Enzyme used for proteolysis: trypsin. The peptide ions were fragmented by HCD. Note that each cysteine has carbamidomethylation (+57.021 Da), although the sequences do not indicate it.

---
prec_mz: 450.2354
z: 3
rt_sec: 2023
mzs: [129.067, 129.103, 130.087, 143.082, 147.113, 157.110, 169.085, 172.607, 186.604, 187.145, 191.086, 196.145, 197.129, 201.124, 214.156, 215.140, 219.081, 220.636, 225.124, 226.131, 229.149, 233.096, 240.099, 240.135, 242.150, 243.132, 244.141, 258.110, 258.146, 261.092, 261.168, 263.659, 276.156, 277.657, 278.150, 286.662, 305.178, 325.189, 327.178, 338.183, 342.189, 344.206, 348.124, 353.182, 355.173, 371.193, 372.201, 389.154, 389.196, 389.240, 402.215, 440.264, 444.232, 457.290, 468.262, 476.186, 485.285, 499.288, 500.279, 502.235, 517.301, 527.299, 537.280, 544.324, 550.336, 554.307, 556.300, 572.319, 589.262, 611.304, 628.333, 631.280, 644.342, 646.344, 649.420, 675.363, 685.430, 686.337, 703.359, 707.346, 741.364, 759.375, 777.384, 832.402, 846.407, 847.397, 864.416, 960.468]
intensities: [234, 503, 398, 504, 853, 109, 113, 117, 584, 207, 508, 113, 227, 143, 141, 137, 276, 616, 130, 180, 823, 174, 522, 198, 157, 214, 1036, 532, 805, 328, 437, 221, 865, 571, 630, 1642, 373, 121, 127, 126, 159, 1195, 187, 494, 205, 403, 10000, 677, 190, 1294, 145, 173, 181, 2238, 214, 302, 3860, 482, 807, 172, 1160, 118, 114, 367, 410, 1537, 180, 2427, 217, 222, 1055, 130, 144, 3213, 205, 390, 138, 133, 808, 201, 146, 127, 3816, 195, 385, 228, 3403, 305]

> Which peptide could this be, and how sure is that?
RSQISMEQLEK [0.99]

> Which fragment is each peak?
mz,ion
372.201,b3
485.285,b4
777.384,y6
864.416,y7
646.344,y5
572.319,b5
457.290,a4
286.662,b5^2
554.307,b5-18
389.240,y3
344.206,a3
517.301,y4
628.333,y5-18
244.141,b2
276.156,y2
147.113,y1
703.359,b6
258.146,y2-18
389.154,int(MEQ)
278.150,b5-17^2
186.604,b3^2
277.657,b5-18^2
258.110,int(EQ)
240.099,int(EQ-18)
191.086,int(SM-28)
129.103,y1-18
353.182,int(EQL-18)
499.288,y4-18
371.193,int(EQL)
130.087,y1-17
675.363,a6
846.407,y7-18
544.324,a5
261.092,int(ME)
960.468,b8
476.186,int(SMEQ)
219.081,int(SM)
847.397,y7-17
468.262,b4-17
355.173,b3-17
832.402,b7
389.196,y6^2
348.124,int(SME)
444.232,parent-18^3
226.131,b2-18
233.096,int(ME-28)
502.235,int(MEQL)
242.150,int(QI)
201.124,int(IS)
214.156,int(QI-28)
686.337,b6-17
759.375,y6-18
537.280,b9^2

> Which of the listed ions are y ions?
y1, y2, y3, y4, y5, y6 and y7.

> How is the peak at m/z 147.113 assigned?
You are looking at y1 at m/z 147.113, which corresponds to the last residue (K), charge 1+.

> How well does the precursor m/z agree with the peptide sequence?
The calculated m/z is 450.2345, so the error is +2.0 ppm.